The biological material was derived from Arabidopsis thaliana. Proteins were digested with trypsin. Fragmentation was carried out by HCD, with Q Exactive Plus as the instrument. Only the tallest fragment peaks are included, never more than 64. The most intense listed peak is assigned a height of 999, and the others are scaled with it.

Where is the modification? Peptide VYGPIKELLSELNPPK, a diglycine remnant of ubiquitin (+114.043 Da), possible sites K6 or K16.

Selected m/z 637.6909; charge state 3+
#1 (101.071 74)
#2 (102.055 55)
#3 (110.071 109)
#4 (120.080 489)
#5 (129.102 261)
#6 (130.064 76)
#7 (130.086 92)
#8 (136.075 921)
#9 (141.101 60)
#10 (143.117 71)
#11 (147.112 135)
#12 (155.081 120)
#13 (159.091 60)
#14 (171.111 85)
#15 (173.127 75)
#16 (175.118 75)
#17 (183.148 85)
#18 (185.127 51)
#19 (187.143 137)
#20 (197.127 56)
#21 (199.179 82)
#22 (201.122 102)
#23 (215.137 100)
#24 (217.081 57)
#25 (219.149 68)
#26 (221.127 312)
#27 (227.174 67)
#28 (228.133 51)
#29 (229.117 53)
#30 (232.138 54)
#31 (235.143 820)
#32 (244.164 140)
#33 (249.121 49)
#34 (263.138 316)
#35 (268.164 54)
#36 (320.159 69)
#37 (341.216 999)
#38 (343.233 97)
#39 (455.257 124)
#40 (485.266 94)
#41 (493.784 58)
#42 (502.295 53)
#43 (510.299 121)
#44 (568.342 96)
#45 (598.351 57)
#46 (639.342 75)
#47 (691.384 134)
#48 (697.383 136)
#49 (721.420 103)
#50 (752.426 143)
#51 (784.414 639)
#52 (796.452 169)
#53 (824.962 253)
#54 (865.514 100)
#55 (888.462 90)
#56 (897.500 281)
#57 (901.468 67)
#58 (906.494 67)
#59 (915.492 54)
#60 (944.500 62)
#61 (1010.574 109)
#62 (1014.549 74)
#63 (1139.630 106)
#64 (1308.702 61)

The modification is assigned to K6: VYGPIK[+114.0429]ELLSELNPPK. Putting the modification on K6 matches y2 at 244.164, y3 at 341.216 and y7 at 784.414; putting it on K16 does not.

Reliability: 99%
Fragment assignments: 147.112 y1, 244.164 y2, 341.216 y3, 171.111 y3++, 455.257 y4, 228.133 y4++, 568.342 y5, 697.383 y6, 784.414 y7, 897.500 y8, 1010.574 y9, 1139.630 y10, 691.384 y11++, 796.452 y13++, 824.962 y14++, 906.494 y15++, 263.138 b2, 320.159 b3, 901.468 b7, 1014.549 b8, 129.102 y1-H2O, 130.086 y1-NH3, 235.143 a2, 155.081 int. GP, 173.127 int. LS-CO, 199.179 int. LL-CO, 201.122 int. LS, 217.081 int. SE, 227.174 int. LL, 268.164 int. GPI, 485.266 int. IK[+114.0429]E, 510.299 int. GPIK[+114.0429], 598.351 int. IK[+114.0429]EL, 102.055 immonium E, 136.075 immonium Y